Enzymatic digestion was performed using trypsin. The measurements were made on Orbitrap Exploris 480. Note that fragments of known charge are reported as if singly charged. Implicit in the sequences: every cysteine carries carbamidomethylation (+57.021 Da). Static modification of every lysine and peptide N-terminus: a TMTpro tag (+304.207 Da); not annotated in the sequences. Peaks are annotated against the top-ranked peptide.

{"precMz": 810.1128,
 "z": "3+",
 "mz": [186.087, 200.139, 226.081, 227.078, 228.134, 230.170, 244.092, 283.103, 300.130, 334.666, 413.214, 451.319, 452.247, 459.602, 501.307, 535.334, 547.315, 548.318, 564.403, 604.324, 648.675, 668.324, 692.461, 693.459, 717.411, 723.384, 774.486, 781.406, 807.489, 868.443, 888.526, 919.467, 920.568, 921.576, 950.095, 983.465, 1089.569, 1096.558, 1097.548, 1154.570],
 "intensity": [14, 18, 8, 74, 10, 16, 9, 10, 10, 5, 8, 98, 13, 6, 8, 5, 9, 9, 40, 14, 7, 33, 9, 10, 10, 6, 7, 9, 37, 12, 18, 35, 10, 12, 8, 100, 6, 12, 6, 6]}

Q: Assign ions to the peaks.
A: 186.087 [internal GQ]; 200.139 [internal NL-CO]; 228.134 [internal NL]; 244.092 [internal DQ]; 300.130 [internal GQN]; 413.214 [internal IGQN]; 451.319 [y1]; 452.247 [b1]; 564.403 [y2]; 604.324 [b3-CH4SO]; 668.324 [b3]; 692.461 [y3]; 717.411 [b4-CH4SO]; 781.406 [b4]; 807.489 [y4]; 868.443 [b5]; 919.467 [b6-CH4SO]; 920.568 [y5]; 983.465 [b6]; 1089.569 [b8-CH4SO]; 1096.558 [b7]

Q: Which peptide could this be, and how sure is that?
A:
#1 M[Oxidation]TDLSDIGQNLLDQIK (99%)

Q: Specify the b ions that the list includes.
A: b1, b3, b4, b5, b6 and b7.

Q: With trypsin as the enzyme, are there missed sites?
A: No missed cleavages.

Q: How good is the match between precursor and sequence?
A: The calculated m/z is 810.1132, so the error is -0.4 ppm.

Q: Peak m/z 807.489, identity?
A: The ion at m/z 807.489 is y4, corresponding to the last 4 residues (DQIK), charge 1+.